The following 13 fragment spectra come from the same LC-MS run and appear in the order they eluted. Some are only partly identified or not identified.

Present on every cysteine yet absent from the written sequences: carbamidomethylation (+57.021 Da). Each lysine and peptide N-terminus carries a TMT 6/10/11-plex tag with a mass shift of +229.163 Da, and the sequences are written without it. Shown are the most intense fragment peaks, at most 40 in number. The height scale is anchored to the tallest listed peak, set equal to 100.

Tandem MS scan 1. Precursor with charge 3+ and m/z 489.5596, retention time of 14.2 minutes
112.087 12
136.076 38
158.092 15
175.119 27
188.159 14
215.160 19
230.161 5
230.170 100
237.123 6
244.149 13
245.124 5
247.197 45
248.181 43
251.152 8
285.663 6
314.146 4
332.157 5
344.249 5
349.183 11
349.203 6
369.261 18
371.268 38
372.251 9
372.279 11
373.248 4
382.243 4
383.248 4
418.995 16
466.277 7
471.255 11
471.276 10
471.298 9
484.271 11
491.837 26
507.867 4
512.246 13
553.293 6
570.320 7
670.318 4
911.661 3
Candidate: RDS(+79.97)QGTYSSR at M+1 (prob. 0.95)
Fragment annotation:
112.087 12 R-NH3 immonium
136.076 38 Y immonium
158.092 15 y(1)-NH3
175.119 27 y(1)
188.159 14 none
215.160 19 none
230.161 5 none
230.170 100 cleaved tag
237.123 6 none
244.149 13 none
245.124 5 y(2)-NH3
247.197 45 none
248.181 43 none
251.152 8 b(2)++
285.663 6 b(3)-H3PO4++
314.146 4 none
332.157 5 y(3)-NH3
344.249 5 none
349.183 11 y(3)
349.203 6 none
369.261 18 none
371.268 38 none
372.251 9 none
372.279 11 none
373.248 4 none
382.243 4 none
383.248 4 none
418.995 16 none
466.277 7 none
471.255 11 none
471.276 10 none
471.298 9 none
484.271 11 b(2)-NH3
491.837 26 none
507.867 4 none
512.246 13 y(4)
553.293 6 none
570.320 7 b(3)-H3PO4
670.318 4 y(6)
911.661 3 none

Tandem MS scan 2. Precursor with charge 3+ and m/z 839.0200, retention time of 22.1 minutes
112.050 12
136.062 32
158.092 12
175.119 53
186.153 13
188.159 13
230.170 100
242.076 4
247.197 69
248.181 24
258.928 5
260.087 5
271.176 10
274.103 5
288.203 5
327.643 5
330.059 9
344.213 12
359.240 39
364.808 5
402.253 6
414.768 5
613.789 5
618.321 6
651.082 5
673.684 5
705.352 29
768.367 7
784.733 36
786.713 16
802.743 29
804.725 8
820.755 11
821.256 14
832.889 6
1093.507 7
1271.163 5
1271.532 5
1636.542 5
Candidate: NSS(+79.97)RDS(+79.97)GRGDSVSDSGSDALR at M+1 (prob. 0.25) / NS(+79.97)SRDS(+79.97)GRGDSVSDSGSDALR at M+1 (prob. 0.20) / NS(+79.97)S(+79.97)RDSGRGDSVSDSGSDALR at M+1 (prob. 0.20)
Same sequence; the site is what is uncertain.
Fragment annotation (first sequence):
112.050 12 none
136.062 32 none
158.092 12 y(1)-NH3
175.119 53 y(1)
186.153 13 none
188.159 13 none
230.170 100 cleaved tag
242.076 4 internal GDS-H2O
247.197 69 none
248.181 24 none
258.928 5 none
260.087 5 internal GDS
271.176 10 y(2)-NH3
274.103 5 internal SDA
288.203 5 y(2)
327.643 5 none
330.059 9 none
344.213 12 b(1)
359.240 39 y(3)
364.808 5 none
402.253 6 none
414.768 5 none
613.789 5 none
618.321 6 y(6)
651.082 5 none
673.684 5 none
705.352 29 y(7)
768.367 7 none
784.733 36 none
786.713 16 none
802.743 29 none
804.725 8 none
820.755 11 none
821.256 14 none
832.889 6 none
1093.507 7 y(11)
1271.163 5 none
1271.532 5 none
1636.542 5 none

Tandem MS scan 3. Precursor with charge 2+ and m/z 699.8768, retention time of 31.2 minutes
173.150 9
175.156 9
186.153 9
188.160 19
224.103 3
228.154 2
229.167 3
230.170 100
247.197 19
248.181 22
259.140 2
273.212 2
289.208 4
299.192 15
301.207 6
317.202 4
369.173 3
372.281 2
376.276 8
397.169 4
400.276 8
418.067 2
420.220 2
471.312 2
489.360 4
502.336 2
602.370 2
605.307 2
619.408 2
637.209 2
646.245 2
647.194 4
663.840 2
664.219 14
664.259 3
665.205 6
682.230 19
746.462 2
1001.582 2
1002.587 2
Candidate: S(+79.97)PSAQELK at M+1 (prob. 0.70)
Fragment annotation:
173.150 9 none
175.156 9 none
186.153 9 none
188.160 19 none
224.103 3 none
228.154 2 none
229.167 3 none
230.170 100 cleaved tag
247.197 19 none
248.181 22 none
259.140 2 none
273.212 2 none
289.208 4 none
299.192 15 none
301.207 6 none
317.202 4 none
369.173 3 a(1)
372.281 2 none
376.276 8 y(1)
397.169 4 b(1)
400.276 8 none
418.067 2 none
420.220 2 none
471.312 2 none
489.360 4 y(2)
502.336 2 none
602.370 2 none
605.307 2 none
619.408 2 none
637.209 2 none
646.245 2 none
647.194 4 none
663.840 2 none
664.219 14 none
664.259 3 none
665.205 6 none
682.230 19 none
746.462 2 y(4)
1001.582 2 y(7)
1002.587 2 y(7) isotope

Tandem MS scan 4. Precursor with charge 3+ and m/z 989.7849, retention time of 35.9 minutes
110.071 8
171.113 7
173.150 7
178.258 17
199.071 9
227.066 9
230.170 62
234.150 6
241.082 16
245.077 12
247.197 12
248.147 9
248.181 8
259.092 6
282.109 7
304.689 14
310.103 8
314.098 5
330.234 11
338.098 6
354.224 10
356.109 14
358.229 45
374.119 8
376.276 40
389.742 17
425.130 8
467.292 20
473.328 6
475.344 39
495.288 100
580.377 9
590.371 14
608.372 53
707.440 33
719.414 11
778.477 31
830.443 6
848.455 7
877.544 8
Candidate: QHLVAVEEDAES(+79.97)EDEEEEDVK (prob. 0.99)
Fragment annotation:
110.071 8 H immonium
171.113 7 internal VA
173.150 7 none
178.258 17 none
199.071 9 none
227.066 9 internal ED-H2O
230.170 62 cleaved tag
234.150 6 none
241.082 16 internal EE-H2O
245.077 12 internal ED
247.197 12 none
248.147 9 b(2)++
248.181 8 none
259.092 6 internal EE
282.109 7 none
304.689 14 b(3)++
310.103 8 none
314.098 5 none
330.234 11 a(1)
338.098 6 none
354.224 10 b(4)++
356.109 14 internal EED-H2O
358.229 45 b(1)
374.119 8 internal EED
376.276 40 y(1)
389.742 17 b(5)++
425.130 8 none
467.292 20 a(2)
473.328 6 none
475.344 39 y(2)
495.288 100 b(2)
580.377 9 a(3)
590.371 14 y(3)
608.372 53 b(3)
707.440 33 b(4)
719.414 11 y(4)
778.477 31 b(5)
830.443 6 y(5)-H2O
848.455 7 y(5)
877.544 8 b(6)

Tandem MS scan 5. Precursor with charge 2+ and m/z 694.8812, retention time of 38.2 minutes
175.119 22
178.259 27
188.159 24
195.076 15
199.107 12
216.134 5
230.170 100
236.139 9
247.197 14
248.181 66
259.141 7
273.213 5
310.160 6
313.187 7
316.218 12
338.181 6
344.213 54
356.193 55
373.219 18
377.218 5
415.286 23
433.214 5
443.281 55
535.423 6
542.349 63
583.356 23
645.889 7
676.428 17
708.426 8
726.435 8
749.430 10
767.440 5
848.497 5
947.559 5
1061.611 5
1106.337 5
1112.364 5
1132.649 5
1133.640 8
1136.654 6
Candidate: NVVPS(+79.97)PLPTR (prob. 0.99)
Fragment annotation:
175.119 22 y(1)
178.259 27 none
188.159 24 none
195.076 15 none
199.107 12 internal PT
216.134 5 none
230.170 100 cleaved tag
236.139 9 none
247.197 14 none
248.181 66 none
259.141 7 y(2)-NH3
273.213 5 none
310.160 6 none
313.187 7 none
316.218 12 a(1)
338.181 6 none
344.213 54 b(1)
356.193 55 y(3)-NH3
373.219 18 y(3)
377.218 5 none
415.286 23 a(2)
433.214 5 none
443.281 55 b(2)
535.423 6 none
542.349 63 b(3)
583.356 23 y(5)
645.889 7 p-H3PO4++
676.428 17 none
708.426 8 b(5)-H3PO4
726.435 8 none
749.430 10 y(7)-H3PO4
767.440 5 none
848.497 5 y(8)-H3PO4
947.559 5 y(9)-H3PO4
1061.611 5 none
1106.337 5 none
1112.364 5 none
1132.649 5 none
1133.640 8 none
1136.654 6 none

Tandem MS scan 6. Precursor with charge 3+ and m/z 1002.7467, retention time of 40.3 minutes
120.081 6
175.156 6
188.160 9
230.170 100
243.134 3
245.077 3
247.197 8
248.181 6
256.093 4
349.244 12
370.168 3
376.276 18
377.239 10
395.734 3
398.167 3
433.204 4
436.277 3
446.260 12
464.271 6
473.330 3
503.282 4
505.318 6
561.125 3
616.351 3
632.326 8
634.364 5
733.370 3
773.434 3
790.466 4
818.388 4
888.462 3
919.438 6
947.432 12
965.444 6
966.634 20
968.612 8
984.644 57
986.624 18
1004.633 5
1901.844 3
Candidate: FSGEEGEIEDDES(+79.97)GT(+79.97)EN(+0.98)REEK at M+1 (prob. 0.50) / FS(+79.97)GEEGEIEDDES(+79.97)GTENREEK at M+2 (prob. 0.25) / FS(+79.97)GEEGEIEDDESGT(+79.97)ENREEK at M+2 (prob. 0.15)
Fragment annotation (first sequence):
120.081 6 F immonium
175.156 6 none
188.160 9 none
230.170 100 cleaved tag
243.134 3 none
245.077 3 none
247.197 8 none
248.181 6 none
256.093 4 none
349.244 12 a(1)
370.168 3 none
376.276 18 y(1)
377.239 10 b(1)
395.734 3 y(4)++
398.167 3 none
433.204 4 none
436.277 3 a(2)
446.260 12 b(2)-H2O
464.271 6 b(2)
473.330 3 none
503.282 4 b(3)-H2O
505.318 6 y(2)
561.125 3 none
616.351 3 y(3)-H2O
632.326 8 b(4)-H2O
634.364 5 y(3)
733.370 3 none
773.434 3 y(4)-NH3
790.466 4 y(4)
818.388 4 b(6)-H2O
888.462 3 y(5)-NH3
919.438 6 none
947.432 12 b(7)-H2O
965.444 6 b(7)
966.634 20 none
968.612 8 none
984.644 57 none
986.624 18 none
1004.633 5 none
1901.844 3 none

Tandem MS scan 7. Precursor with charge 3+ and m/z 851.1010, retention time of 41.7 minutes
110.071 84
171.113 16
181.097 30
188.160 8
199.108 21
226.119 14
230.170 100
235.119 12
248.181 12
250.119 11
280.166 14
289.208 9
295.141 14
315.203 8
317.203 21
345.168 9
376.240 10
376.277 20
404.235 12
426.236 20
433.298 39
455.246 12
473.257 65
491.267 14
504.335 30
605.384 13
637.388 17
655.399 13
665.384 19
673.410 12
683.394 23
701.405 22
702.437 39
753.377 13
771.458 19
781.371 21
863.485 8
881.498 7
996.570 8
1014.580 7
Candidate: SSS(+79.97)PLPTVQLHPQS(+79.97)PTAGK at M+1 (prob. 0.60) / SSSPLPT(+79.97)VQLHPQS(+79.97)PTAGK at M+1 (prob. 0.35)
Same sequence; the site is what is uncertain.
Fragment annotation (first sequence):
110.071 84 H immonium
171.113 16 internal PT-CO
181.097 30 internal PT-H2O
188.160 8 none
199.108 21 internal PT
226.119 14 internal PQ
230.170 100 cleaved tag
235.119 12 internal HP
248.181 12 none
250.119 11 none
280.166 14 none
289.208 9 a(1)
295.141 14 none
315.203 8 none
317.203 21 b(1)
345.168 9 none
376.240 10 a(2)
376.277 20 y(1)
404.235 12 b(2)
426.236 20 internal PTVQ
433.298 39 y(2)
455.246 12 none
473.257 65 b(3)-H3PO4
491.267 14 none
504.335 30 y(3)
605.384 13 y(4)
637.388 17 none
655.399 13 none
665.384 19 none
673.410 12 none
683.394 23 b(5)-H3PO4
701.405 22 none
702.437 39 y(5)
753.377 13 a(5)
771.458 19 y(6)-H3PO4
781.371 21 b(5)
863.485 8 none
881.498 7 b(7)-H3PO4
996.570 8 y(8)-H3PO4
1014.580 7 none

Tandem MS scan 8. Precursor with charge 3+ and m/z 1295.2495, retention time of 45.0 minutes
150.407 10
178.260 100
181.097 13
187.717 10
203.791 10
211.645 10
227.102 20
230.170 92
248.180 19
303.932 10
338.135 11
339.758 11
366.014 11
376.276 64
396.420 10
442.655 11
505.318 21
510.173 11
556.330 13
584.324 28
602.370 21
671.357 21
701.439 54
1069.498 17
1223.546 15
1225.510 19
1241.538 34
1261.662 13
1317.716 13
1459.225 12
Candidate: GPAESPDEGITTTEGEGECEQT(+79.97)PEELEPVEK at M+1 (prob. 0.35) / GPAESPDEGIT(+79.97)TTEGEGECEQTPEELEPVEK at M+1 (prob. 0.10) / GPAESPDEGITT(+79.97)TEGEGECEQTPEELEPVEK at M+1 (prob. 0.05) / GPAESPDEGITTT(+79.97)EGEGECEQTPEELEPVEK at M+1 (prob. 0.05)
Same sequence; the site is what is uncertain.
Fragment annotation (first sequence):
150.407 10 none
178.260 100 none
181.097 13 none
187.717 10 none
203.791 10 none
211.645 10 none
227.102 20 none
230.170 92 cleaved tag
248.180 19 none
303.932 10 none
338.135 11 none
339.758 11 none
366.014 11 none
376.276 64 y(1)
396.420 10 none
442.655 11 none
505.318 21 y(2)
510.173 11 none
556.330 13 a(4)
584.324 28 b(4)
602.370 21 none
671.357 21 b(5)
701.439 54 y(4)
1069.498 17 b(9)
1223.546 15 none
1225.510 19 none
1241.538 34 none
1261.662 13 none
1317.716 13 none
1459.225 12 none

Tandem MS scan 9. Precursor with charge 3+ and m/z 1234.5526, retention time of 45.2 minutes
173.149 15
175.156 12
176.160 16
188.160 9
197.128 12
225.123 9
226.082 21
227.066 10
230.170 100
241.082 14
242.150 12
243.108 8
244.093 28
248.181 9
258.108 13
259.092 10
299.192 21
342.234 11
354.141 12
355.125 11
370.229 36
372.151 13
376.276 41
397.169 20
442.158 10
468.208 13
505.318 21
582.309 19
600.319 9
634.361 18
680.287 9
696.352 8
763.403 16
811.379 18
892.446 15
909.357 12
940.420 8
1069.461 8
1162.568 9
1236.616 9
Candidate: S(+79.97)APDGGDEENQEQLQDQIAEGSSIEEEEK at M+2 (prob. 0.70) / S(+79.97)APDGGDEEN(+0.98)QEQLQDQIAEGSSIEEEEK at M+1 (prob. 0.05)
The 1 Da shift has two readings: isotope or deamidation.
Fragment annotation (first sequence):
173.149 15 none
175.156 12 none
176.160 16 none
188.160 9 none
197.128 12 none
225.123 9 none
226.082 21 internal EN-H2O
227.066 10 none
230.170 100 cleaved tag
241.082 14 internal EE-H2O
242.150 12 internal QL
243.108 8 internal NQ
244.093 28 internal EN
248.181 9 none
258.108 13 internal QE
259.092 10 internal EE
299.192 21 none
342.234 11 none
354.141 12 internal ENQ-H2O
355.125 11 none
370.229 36 b(2)-H3PO4
372.151 13 internal ENQ
376.276 41 y(1)
397.169 20 b(1)
442.158 10 internal PDGGD
468.208 13 b(2)
505.318 21 y(2)
582.309 19 b(4)-H3PO4
600.319 9 none
634.361 18 y(3)
680.287 9 b(4)
696.352 8 b(6)-H3PO4
763.403 16 y(4)
811.379 18 b(7)-H3PO4
892.446 15 y(5)
909.357 12 b(7)
940.420 8 b(8)-H3PO4
1069.461 8 b(9)-H3PO4
1162.568 9 y(8)-NH3
1236.616 9 y(9)

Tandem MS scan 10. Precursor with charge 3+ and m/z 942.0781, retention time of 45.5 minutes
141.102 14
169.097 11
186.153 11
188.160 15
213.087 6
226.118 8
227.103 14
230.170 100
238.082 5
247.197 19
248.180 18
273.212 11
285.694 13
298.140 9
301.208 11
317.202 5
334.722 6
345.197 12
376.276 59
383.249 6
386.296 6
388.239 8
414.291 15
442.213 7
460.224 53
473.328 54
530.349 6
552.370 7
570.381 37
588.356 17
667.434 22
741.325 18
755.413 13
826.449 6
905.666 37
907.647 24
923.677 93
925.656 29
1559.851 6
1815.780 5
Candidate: DDPS(+79.97)DVT(+79.97)DEDEGPAEPPPPPK at M+2 (prob. 0.90)
Fragment annotation:
141.102 14 none
169.097 11 none
186.153 11 none
188.160 15 none
213.087 6 none
226.118 8 internal GPA
227.103 14 none
230.170 100 cleaved tag
238.082 5 none
247.197 19 none
248.180 18 none
273.212 11 none
285.694 13 y(3)++
298.140 9 internal PAE
301.208 11 none
317.202 5 a(1)
334.722 6 none
345.197 12 b(1)
376.276 59 y(1)
383.249 6 none
386.296 6 none
388.239 8 none
414.291 15 none
442.213 7 b(2)-H2O
460.224 53 b(2)
473.328 54 y(2)
530.349 6 none
552.370 7 y(3)-H2O
570.381 37 y(3)
588.356 17 none
667.434 22 y(4)
741.325 18 b(5)-H3PO4
755.413 13 none
826.449 6 none
905.666 37 none
907.647 24 none
923.677 93 none
925.656 29 none
1559.851 6 none
1815.780 5 none

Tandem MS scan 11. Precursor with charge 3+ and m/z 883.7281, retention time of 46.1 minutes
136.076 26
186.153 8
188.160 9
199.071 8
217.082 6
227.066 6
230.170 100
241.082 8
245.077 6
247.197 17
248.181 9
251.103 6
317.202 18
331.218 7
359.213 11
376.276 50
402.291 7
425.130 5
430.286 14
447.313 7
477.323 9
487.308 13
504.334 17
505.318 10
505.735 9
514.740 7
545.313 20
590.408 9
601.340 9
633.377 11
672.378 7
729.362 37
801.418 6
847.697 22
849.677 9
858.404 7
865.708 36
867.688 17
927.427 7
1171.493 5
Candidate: ELEAERS(+79.97)LM(+15.99)S(+79.97)S(+79.97)PEDLTK (prob. 0.70)
Fragment annotation:
136.076 26 none
186.153 8 none
188.160 9 none
199.071 8 none
217.082 6 none
227.066 6 none
230.170 100 cleaved tag
241.082 8 none
245.077 6 none
247.197 17 none
248.181 9 none
251.103 6 none
317.202 18 none
331.218 7 a(1)
359.213 11 b(1)
376.276 50 y(1)
402.291 7 none
425.130 5 none
430.286 14 none
447.313 7 none
477.323 9 y(2)
487.308 13 none
504.334 17 none
505.318 10 none
505.735 9 none
514.740 7 none
545.313 20 none
590.408 9 y(3)
601.340 9 b(3)
633.377 11 none
672.378 7 b(4)
729.362 37 none
801.418 6 b(5)
847.697 22 none
849.677 9 none
858.404 7 none
865.708 36 none
867.688 17 none
927.427 7 none
1171.493 5 none

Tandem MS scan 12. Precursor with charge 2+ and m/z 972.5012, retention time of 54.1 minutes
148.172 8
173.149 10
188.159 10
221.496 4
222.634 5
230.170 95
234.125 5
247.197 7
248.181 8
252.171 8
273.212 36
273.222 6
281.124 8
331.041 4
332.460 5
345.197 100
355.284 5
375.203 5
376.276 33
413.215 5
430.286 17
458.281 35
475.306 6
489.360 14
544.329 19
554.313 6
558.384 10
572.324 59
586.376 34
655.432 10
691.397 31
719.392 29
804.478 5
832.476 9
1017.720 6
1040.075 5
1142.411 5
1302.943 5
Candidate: DLNFLEDNPS(+79.97)LK at M+1 (prob. 0.99)
Fragment annotation:
148.172 8 none
173.149 10 none
188.159 10 none
221.496 4 none
222.634 5 none
230.170 95 cleaved tag
234.125 5 none
247.197 7 none
248.181 8 none
252.171 8 none
273.212 36 none
273.222 6 none
281.124 8 none
331.041 4 none
332.460 5 none
345.197 100 b(1)
355.284 5 none
375.203 5 internal LNF
376.276 33 y(1)
413.215 5 none
430.286 17 a(2)
458.281 35 b(2)
475.306 6 none
489.360 14 y(2)
544.329 19 a(3)
554.313 6 b(3)-H2O
558.384 10 y(3)-H3PO4
572.324 59 b(3)
586.376 34 none
655.432 10 y(4)-H3PO4
691.397 31 a(4)
719.392 29 b(4)
804.478 5 a(5)
832.476 9 b(5)
1017.720 6 none
1040.075 5 none
1142.411 5 none
1302.943 5 none

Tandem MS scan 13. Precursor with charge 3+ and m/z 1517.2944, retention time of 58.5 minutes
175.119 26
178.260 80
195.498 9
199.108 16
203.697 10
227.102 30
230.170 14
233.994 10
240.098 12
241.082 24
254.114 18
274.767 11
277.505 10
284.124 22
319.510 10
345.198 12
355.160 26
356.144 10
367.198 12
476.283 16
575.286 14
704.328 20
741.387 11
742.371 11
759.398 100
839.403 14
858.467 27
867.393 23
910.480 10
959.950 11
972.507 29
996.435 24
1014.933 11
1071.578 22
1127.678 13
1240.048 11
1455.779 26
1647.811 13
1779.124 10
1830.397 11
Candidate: DETEYEYS(+79.97)GS(+79.97)EEEEEEVPEQEGEPSSIVNVPGESTLR at M+2 (prob. 0.30) / DETEYEY(+79.97)S(+79.97)GSEEEEEEVPEQEGEPSSIVNVPGESTLR at M+2 (prob. 0.25) / DETEYEY(+79.97)SGS(+79.97)EEEEEEVPEQEGEPSSIVNVPGESTLR at M+2 (prob. 0.20)
Same sequence; the site is what is uncertain.
Fragment annotation (first sequence):
175.119 26 y(1)
178.260 80 none
195.498 9 none
199.108 16 internal PE-CO
203.697 10 none
227.102 30 internal PE
230.170 14 cleaved tag
233.994 10 none
240.098 12 none
241.082 24 none
254.114 18 none
274.767 11 none
277.505 10 none
284.124 22 internal GEP
319.510 10 none
345.198 12 b(1)
355.160 26 internal PEQ
356.144 10 none
367.198 12 none
476.283 16 y(4)
575.286 14 b(3)
704.328 20 b(4)
741.387 11 y(7)-H2O
742.371 11 y(7)-NH3
759.398 100 y(7)
839.403 14 a(5)
858.467 27 y(8)
867.393 23 b(5)
910.480 10 none
959.950 11 none
972.507 29 y(9)
996.435 24 b(6)
1014.933 11 none
1071.578 22 y(10)
1127.678 13 none
1240.048 11 none
1455.779 26 y(14)
1647.811 13 none
1779.124 10 none
1830.397 11 none

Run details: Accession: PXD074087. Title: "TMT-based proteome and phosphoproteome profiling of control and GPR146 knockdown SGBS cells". The sample originates from Homo sapiens. Recorded for this sample: strain: SGBS; material: preadipocyte cells; extract: TiO2-enriched phosphopeptides; multiplexed conditions: control and GPR146 knockdown, 3 replicates each. For digestion, trypsin was used. Spectra were recorded on Orbitrap Fusion Lumos using HCD fragmentation.